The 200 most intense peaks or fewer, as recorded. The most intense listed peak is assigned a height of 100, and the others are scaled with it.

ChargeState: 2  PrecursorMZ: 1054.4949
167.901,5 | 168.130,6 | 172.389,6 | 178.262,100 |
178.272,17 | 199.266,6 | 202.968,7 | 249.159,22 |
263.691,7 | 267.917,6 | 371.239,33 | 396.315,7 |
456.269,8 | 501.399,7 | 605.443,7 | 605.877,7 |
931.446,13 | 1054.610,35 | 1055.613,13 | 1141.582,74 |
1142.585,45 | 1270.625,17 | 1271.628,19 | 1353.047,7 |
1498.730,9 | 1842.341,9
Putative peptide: YIDSMDLEPITSQEDPVR, 90%
Chemical formula: C90H142N22O34S
Precursor mass error: -1.3 ppm
Share of listed intensity explained: 47%
Fragment assignments:
  249.159 a2
  371.239 y3
  931.446 y8
  1141.582 y10
  1142.585 y10 13C
  1270.625 y11
  1271.628 y11 13C
  1498.730 y13

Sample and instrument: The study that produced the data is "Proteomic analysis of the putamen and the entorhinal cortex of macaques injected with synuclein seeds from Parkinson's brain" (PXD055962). The peptides result from digestion with trypsin. Data were collected with HCD fragmentation on Orbitrap Fusion Lumos.